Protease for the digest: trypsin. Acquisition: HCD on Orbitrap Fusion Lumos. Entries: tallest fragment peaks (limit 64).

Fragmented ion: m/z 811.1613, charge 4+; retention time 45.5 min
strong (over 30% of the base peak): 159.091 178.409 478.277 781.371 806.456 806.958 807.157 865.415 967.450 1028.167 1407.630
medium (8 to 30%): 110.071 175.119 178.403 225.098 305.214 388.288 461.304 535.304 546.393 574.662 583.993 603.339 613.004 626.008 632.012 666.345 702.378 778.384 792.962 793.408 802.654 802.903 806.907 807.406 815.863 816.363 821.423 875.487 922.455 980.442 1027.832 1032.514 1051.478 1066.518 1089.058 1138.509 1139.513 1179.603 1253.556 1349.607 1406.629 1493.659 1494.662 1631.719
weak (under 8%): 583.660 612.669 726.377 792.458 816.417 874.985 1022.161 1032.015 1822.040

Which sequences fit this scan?
(tmtpro)-TEMDWVLK(tmtpro)HSGPNSADSANDGFVR (0.99)

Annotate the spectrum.
y_1+ +R (175.119), y_4+ +GFV (478.277), y_7+ +AND (778.384), y_8+ +S (865.415), y_9+ +D (980.442), y_10+ +A (1051.478), y_11+ +S (1138.509), y_13+ +PN (1349.607), y_14+ +G (1406.629), y_15+ +S (1493.659), y_16++ +H (815.863), y_17++ +K(tmtpro) (1032.015), b_2+ +(tmtpro)-TE (535.304), b_3+ +M (666.345), b_4+ +D (781.371), b_5+ +W (967.450), b_6+ +V (1066.518), b_7+ +L (1179.603), b_8++ +K(tmtpro) (806.456), b_9++ +H (874.985), b_9+++ (583.660), b_10+++ +S (612.669), precursor-NH3++++ (806.907), internal-HS (225.098), internal-LK(tmtpro) (546.393), immonium H (110.071), immonium W (159.091), whole tag (305.214), b_9+++ isotope (583.993), b_8++ isotope (806.958), precursor-NH3++++ isotope (807.157), precursor-NH3++++ 2nd isotope (807.406), y_16++ isotope (816.363), b_9++ isotope (875.487), y_11+ isotope (1139.513), y_14+ isotope (1407.630), y_15+ isotope (1494.662)

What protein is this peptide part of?
Heterogeneous nuclear ribonucleoprotein F (HNRNPF, P52597), residues 91 to 114.